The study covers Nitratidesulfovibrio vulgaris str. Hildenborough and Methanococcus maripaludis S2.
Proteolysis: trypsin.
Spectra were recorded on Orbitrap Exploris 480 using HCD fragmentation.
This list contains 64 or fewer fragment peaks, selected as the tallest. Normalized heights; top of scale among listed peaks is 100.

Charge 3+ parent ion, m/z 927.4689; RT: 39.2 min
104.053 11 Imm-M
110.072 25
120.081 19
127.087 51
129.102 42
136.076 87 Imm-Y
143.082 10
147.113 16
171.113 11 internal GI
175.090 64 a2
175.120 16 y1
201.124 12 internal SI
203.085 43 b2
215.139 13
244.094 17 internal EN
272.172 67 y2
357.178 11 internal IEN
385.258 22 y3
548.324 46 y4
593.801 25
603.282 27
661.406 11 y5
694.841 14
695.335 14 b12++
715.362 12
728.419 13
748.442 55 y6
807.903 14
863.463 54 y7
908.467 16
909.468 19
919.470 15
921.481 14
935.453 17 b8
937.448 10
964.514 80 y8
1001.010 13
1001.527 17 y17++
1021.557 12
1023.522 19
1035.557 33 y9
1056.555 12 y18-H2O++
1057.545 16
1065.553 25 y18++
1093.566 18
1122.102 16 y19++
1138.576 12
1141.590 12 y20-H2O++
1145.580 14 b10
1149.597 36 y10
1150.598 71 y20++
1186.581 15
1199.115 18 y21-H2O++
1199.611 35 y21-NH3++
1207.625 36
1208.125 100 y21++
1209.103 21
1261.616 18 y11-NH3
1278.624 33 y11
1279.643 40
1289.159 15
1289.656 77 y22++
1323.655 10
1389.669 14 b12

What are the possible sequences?
AMYDGIQRPLN(deam)EIENATDSIYIPR - fairly high, 85%

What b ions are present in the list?
b2, b8, b10 and b12.

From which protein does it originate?
A-type ATP synthase subunit A (atpA, Q6LYE7, Methanococcus maripaludis), residues 82 to 105.